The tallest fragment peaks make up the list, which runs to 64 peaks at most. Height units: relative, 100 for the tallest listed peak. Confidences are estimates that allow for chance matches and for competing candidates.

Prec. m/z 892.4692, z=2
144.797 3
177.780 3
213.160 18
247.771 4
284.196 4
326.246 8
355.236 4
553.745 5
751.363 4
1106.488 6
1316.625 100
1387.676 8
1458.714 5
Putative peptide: LVLAAPLHW[+31.9898]STASTER
Confidence: 40%
Observed mass: 1782.924 Da
Peak labels: 213.160 -> b2, 284.196 -> int. VLA, 326.246 -> b3, 355.236 -> int. VLAA, 553.745 -> y9^2, 751.363 -> y7, 1106.488 -> y9, 1316.625 -> y11, 1387.676 -> y12, 1458.714 -> y13

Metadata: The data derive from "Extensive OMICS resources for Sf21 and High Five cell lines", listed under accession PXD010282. Species listed for the study: Spodoptera frugiperda and Trichoplusia ni. Experimental condition: strain: High Five; material: cells; extract: tryptic peptides, high pH reversed-phase prefractionated; method: MaxQuant Andromeda peak list, HCD FTMS. Proteins were subjected to digestion with trypsin. Peaks come from MaxQuant's processed lists, in which most multiply charged fragments are given as 1+.